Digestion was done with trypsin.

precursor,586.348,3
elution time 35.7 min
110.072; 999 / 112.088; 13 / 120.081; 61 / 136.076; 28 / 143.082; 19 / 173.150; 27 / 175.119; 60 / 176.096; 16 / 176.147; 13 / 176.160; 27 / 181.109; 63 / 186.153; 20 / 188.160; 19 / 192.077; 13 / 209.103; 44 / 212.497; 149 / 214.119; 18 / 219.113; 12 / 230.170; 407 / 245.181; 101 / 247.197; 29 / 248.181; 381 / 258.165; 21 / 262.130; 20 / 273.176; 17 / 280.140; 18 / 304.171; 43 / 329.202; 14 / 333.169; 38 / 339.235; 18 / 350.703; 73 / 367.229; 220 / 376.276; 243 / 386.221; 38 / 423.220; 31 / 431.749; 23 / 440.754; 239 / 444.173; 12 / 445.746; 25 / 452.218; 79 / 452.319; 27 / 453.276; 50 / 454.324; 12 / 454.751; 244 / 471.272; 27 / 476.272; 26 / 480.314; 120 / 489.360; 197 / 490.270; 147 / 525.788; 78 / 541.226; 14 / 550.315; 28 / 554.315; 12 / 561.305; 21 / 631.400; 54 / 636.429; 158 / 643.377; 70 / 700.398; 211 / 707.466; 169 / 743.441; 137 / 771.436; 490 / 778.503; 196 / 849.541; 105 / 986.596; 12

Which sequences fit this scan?
[TMT6plex]-HIYGAHAAAFLK[TMT6plex] (almost certain)

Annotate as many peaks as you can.
110.072,H immonium
771.436,b5
230.170,tag ion
454.751,b6^2
376.276,y1
367.229,b1
700.398,b4
489.360,y2
778.503,y5
707.466,y4
636.429,y3
490.270,b7^2
743.441,a5
480.314,b2
849.541,y6
245.181,y2^2
525.788,b8^2
350.703,b4^2
643.377,b3
181.109,internal AH-CO
120.081,F immonium
209.103,internal AH
386.221,b5^2
136.076,Y immonium
452.319,a2
445.746,b6-H2O^2
561.305,b9^2
143.082,internal AA
339.235,a1
280.140,internal AHA
214.119,internal AAA
986.596,y7
219.113,internal AF